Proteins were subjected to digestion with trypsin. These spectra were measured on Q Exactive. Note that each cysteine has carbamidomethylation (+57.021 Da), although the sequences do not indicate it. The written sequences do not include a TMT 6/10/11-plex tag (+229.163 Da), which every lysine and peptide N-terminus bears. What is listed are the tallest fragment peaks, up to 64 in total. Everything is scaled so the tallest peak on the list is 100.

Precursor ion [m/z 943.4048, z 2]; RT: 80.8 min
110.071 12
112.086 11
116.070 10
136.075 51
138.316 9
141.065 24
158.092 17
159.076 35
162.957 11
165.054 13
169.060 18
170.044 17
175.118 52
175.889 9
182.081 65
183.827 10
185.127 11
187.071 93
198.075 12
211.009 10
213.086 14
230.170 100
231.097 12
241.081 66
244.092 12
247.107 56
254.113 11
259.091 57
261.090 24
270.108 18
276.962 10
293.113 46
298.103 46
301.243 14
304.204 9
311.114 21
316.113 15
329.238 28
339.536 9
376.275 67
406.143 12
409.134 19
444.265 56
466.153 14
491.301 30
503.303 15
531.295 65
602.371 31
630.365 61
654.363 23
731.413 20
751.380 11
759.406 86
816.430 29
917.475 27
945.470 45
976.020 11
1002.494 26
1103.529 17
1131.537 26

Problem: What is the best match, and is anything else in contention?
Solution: VDSVEGEGEEEGEEY
Estimated probability: 99%

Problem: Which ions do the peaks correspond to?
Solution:
136.075 imm Y
182.081 y1
230.170 cleaved tag
244.092 int GEG
293.113 y2-H2O
298.103 int EGE-H2O
301.243 a1
316.113 int EGE
329.238 b1
444.265 b2
503.303 a3
531.295 b3
602.371 a4
630.365 b4
731.413 a5
759.406 b5
816.430 b6
917.475 a7
945.470 b7
1002.494 b8
1131.537 b9

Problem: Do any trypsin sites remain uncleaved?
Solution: Missed cleavages: none.

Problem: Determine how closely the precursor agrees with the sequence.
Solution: The theoretical value, m/z 943.4049, yields a relative error of -0.1 ppm.

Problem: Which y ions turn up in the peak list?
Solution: y1.